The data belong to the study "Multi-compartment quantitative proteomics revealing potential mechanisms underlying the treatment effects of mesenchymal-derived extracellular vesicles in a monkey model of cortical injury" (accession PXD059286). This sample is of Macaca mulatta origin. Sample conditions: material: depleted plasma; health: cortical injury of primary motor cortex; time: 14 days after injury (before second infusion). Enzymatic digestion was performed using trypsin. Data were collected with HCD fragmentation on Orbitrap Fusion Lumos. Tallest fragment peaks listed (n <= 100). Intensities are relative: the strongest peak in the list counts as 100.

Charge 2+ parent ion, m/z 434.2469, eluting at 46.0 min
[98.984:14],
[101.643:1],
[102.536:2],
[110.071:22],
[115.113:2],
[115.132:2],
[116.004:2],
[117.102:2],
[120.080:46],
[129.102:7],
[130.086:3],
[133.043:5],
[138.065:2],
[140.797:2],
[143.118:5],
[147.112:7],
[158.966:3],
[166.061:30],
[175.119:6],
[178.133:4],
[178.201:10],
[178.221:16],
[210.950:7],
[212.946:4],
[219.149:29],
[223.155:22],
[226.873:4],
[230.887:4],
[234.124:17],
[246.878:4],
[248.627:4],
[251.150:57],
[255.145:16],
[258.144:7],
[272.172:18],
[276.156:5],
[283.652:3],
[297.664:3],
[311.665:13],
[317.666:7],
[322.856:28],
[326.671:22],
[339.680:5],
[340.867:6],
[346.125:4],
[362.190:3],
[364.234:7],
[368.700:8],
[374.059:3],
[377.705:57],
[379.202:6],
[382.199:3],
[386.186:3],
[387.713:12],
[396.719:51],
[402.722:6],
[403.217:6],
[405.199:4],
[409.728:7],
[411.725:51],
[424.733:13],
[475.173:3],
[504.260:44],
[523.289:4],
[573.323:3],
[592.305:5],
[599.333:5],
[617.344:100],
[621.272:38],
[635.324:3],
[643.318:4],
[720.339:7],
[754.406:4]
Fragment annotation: 175.12: y1 +R, 272.17: y2 +P, 403.22: y3 +M, 504.26: y4 +T, 617.34: y5 +L, 754.41: y6 +H, 377.71: y6++, 251.15: b2 +IH, 364.23: b3 +L, 255.15: y2-NH3, 386.19: y3-NH3, 599.33: y5-H2O, 368.70: y6-H2O++, 223.16: a2, 110.07: Imm-H
Best match: IHLTMPR
Reliability: confident, 99%
Mods: none | Calculated monoisotopic mass: 866.4796 Da | Protein's organism: Macaca mulatta | Neutral mass: 866.479 Da | Termini: one end was not made by the enzyme